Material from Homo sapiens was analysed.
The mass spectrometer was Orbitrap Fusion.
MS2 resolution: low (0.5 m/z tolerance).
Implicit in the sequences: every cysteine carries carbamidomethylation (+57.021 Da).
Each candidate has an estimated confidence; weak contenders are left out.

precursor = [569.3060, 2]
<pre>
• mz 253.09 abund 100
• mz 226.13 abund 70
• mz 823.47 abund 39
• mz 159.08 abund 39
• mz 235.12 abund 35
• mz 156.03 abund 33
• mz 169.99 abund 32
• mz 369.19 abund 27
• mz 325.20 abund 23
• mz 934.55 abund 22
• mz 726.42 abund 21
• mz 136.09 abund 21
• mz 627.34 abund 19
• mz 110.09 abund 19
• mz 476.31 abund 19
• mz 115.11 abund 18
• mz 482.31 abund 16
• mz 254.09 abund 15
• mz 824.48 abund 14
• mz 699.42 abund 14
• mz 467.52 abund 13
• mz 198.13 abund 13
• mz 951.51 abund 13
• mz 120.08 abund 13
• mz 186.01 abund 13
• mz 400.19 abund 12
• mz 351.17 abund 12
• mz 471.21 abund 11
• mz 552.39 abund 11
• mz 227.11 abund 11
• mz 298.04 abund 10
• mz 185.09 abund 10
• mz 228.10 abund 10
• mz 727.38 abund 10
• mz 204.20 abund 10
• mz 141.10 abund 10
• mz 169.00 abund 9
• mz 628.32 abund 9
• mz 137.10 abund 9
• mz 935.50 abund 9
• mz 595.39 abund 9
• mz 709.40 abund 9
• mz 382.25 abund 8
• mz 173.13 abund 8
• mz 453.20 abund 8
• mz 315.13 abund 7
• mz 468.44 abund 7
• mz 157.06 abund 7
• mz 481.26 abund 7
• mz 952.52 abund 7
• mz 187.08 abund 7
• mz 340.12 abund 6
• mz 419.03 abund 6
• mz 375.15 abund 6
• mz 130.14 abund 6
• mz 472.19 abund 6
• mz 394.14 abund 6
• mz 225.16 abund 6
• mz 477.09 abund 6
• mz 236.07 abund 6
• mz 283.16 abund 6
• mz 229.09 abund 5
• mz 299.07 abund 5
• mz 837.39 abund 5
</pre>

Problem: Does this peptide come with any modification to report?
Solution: Yes, the peptide bears a heavy SILAC label on R9.

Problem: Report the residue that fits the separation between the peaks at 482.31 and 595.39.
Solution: The peaks are 113.08 apart, matching leucine or isoleucine (L/I) with residue mass 113.08.

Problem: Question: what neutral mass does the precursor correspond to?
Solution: 1136.597 Da, obtained as 2 × (m/z − 1.00728).

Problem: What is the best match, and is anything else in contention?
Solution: WQNNLLPSR(+10.01)
Conf.: very strong, 99%
Not ruled out: none

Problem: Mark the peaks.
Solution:
- y1, 185.09
- b2-NH3, 298.04
- b2, 315.13
- y3-H2O, 351.17
- y3, 369.19
- y8^2+, 476.31
- y4, 482.31
- y5, 595.39
- y6, 709.40
- y7, 823.47
- y7 iso1, 824.48
- y8-NH3, 934.55
- y8, 951.51
- y8 iso1, 952.52